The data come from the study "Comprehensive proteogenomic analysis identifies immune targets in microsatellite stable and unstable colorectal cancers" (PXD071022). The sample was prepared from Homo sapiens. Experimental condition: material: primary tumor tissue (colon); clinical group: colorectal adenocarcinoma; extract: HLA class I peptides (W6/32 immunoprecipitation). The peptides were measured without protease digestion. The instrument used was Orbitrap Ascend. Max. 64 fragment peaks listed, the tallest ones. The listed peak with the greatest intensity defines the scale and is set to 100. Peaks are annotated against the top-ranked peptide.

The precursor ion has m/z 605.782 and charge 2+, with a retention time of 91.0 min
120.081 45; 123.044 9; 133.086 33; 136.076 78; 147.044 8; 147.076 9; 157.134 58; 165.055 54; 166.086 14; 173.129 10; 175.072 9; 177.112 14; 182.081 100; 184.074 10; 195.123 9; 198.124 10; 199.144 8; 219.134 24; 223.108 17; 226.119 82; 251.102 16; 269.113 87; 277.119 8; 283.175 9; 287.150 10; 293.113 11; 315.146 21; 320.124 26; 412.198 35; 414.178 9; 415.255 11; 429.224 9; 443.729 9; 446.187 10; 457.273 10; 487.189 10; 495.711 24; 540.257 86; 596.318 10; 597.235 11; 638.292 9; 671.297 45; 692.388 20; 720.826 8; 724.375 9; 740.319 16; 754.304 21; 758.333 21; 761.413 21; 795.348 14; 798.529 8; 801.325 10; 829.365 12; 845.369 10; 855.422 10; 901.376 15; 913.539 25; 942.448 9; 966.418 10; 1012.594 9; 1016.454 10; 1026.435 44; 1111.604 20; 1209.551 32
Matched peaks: 136.076 Imm-Y, 157.134 a2, 182.081 y1, 251.102 y2-H2O, 269.113 y2, 412.198 int. PQW, 446.187 int. WQM, 487.189 y4, 540.257 int. PQWQ, 596.318 b5, 597.235 y5-H2O, 671.297 int. PQWQM, 724.375 b6, 758.333 int. PQWQMS, 801.325 y6, 855.422 b7, 942.448 b8, 1026.435 y8
Ranked matches:
#1 AIPQWQMSSY | 0.99
Chemical formula: C55H79N13O16S | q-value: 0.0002 | Protein: Claudin-7 (CLDN7, O95471) | Position in protein: 26-35 | Taxon: Homo sapiens | Observed mass: 1209.549 Da